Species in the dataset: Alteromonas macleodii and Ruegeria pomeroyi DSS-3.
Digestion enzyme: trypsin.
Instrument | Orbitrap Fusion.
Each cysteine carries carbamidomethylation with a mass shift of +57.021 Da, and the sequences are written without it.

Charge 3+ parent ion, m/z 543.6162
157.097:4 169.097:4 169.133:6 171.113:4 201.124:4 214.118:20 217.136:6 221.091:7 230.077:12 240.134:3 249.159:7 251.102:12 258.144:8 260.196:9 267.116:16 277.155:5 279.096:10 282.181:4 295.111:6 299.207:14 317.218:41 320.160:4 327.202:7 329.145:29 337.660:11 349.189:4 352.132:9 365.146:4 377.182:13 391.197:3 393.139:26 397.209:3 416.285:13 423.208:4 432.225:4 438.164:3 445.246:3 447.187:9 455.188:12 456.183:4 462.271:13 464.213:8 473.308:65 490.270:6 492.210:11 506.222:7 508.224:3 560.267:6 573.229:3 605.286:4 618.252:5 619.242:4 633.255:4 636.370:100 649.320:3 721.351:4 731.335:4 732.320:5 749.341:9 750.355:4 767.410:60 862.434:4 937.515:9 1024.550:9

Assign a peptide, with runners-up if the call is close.
VNDYLSGLMYGVGIK (0.99)

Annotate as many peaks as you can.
{"157.097": "internal GV", "171.113": "internal GL", "201.124": "internal LS", "214.118": "b2", "221.091": "internal YG", "230.077": "internal ND", "240.134": "internal LSG-H2O", "249.159": "internal YL-CO", "251.102": "internal DY-CO", "258.144": "internal LSG", "260.196": "y2", "267.116": "internal MY-CO", "277.155": "internal YL", "279.096": "internal DY", "295.111": "internal MY", "299.207": "y3-H2O", "317.218": "y3", "320.160": "internal YGV", "327.202": "internal GVGI", "329.145": "b3", "352.132": "internal MYG", "377.182": "internal YGVG", "393.139": "internal NDY", "416.285": "y4", "464.213": "a4", "473.308": "y5", "492.210": "b4", "506.222": "internal NDYL", "605.286": "b5", "636.370": "y6", "721.351": "a7", "731.335": "b7-H2O", "732.320": "b7-NH3", "749.341": "b7", "767.410": "y7", "862.434": "b8", "937.515": "y9", "1024.550": "y10"}

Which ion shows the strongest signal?
At m/z 636.370: y6, corresponding to the last 6 residues (YGVGIK), charge 1+.

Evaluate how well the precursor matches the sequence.
Error -0.7 ppm vs. calculated m/z 543.6166.